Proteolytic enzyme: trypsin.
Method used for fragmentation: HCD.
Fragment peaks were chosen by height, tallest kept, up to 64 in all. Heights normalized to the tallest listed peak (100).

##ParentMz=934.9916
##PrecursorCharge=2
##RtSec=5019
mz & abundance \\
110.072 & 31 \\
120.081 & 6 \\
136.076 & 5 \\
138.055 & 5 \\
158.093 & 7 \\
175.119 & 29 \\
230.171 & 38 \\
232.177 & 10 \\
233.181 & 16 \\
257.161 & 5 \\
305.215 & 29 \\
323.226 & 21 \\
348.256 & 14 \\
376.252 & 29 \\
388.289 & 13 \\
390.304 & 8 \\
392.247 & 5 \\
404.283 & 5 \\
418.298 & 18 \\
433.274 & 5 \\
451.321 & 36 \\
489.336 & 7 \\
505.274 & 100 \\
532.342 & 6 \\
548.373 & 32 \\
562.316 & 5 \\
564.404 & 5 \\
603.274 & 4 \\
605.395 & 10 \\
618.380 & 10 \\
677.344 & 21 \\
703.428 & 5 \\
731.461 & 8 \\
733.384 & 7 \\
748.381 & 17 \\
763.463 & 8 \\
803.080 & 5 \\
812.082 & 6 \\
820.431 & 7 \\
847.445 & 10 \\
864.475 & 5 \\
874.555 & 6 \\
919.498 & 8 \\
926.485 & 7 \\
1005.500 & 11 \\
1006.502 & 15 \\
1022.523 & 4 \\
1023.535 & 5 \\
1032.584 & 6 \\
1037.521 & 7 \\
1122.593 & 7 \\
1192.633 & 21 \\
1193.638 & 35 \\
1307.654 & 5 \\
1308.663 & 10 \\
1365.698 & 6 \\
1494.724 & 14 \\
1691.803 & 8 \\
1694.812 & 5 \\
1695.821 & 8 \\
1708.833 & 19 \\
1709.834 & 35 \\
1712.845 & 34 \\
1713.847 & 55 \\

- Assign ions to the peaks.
  - 175.119: y1
- 505.274: y5
- 733.384: y7
- 1022.523: y9
- 1192.633: y11
- 1307.654: y12
- 376.252: b1
- 433.274: b2
- 562.316: b3
- 677.344: b4
- 748.381: b5
- 847.445: b6
- 1037.521: b7
- 158.093: y1-NH3
- 257.161: y2-NH3
- 603.274: y6-NH3
- 1005.500: y9-NH3
- 348.256: a1
- 305.215: cleaved tag

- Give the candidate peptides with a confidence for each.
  {"(tmtpro)-AGEDAVW(kyn)VLDSGSVR": "very likely"}

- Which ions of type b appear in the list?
  b1, b2, b3, b4, b5, b6 and b7.

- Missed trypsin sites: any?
  Zero missed sites.

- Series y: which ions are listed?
  y1, y5, y7, y9, y11 and y12.

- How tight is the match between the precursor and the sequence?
  Error +4.6 ppm vs. calculated m/z 934.9873.